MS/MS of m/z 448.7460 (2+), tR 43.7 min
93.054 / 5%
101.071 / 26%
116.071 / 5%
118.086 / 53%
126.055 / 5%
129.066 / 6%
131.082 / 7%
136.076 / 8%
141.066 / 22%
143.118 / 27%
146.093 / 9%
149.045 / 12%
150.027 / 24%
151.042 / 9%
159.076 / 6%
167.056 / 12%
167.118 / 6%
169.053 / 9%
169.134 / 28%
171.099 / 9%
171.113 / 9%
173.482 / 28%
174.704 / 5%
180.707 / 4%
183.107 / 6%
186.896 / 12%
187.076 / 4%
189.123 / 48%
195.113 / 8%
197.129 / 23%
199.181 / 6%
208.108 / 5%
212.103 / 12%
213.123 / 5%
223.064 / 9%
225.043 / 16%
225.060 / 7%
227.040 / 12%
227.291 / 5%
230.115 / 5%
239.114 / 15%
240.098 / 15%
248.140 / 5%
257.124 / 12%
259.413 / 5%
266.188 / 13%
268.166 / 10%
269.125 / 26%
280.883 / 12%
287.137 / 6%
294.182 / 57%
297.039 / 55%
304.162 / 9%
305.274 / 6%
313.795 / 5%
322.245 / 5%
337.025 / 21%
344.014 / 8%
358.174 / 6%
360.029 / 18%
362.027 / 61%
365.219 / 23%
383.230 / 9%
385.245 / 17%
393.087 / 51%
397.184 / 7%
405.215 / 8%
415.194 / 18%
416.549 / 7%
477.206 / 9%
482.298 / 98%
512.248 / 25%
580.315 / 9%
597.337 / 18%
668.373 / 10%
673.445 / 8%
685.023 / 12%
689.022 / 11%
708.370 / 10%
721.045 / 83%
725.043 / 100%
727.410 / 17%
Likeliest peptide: GTQQPPVAV
Match probability: 99%
Error: +1.2 ppm | Precursor neutral mass: 895.477 Da | Residues the ladder does not order: G1-T2, P6-V7
Peaks accounted for: 101.07: imm Q | 118.09: y(1) | 131.08: a(2) | 141.07: b(2)-H2O | 159.08: b(2) | 171.11: y(2)-H2O | 189.12: y(2) | 268.17: int PVA | 269.13: b(3)-H2O | 287.14: b(3) | 294.18: int PPV | 358.17: int TQQ | 365.22: int PPVA | 385.25: y(4) | 397.18: b(4)-H2O | 415.19: b(4) | 482.30: y(5) | 512.25: b(5) | 708.37: b(7)

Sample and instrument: Sample from Homo sapiens. The study characterises the HLA class I immunopeptidome of an Ewing sarcoma cell line expressing HLA-A*02:01 to find presented epitopes of the tumour-associated antigen LOXHD1. Cells were analysed before and after interferon gamma exposure, and the eluted peptides were fractionated into pools before LC-MS. Sample conditions: run type: fraction series; strain: SK-N-MC expressing HLA-A*02:01; material: cells; health: Ewing sarcoma; treatment: untreated; extract: HLA class I peptides (bb7.2 immunoprecipitation); fraction: 1. Digestion: none; peptides measured without protease treatment. The data come from Orbitrap Fusion.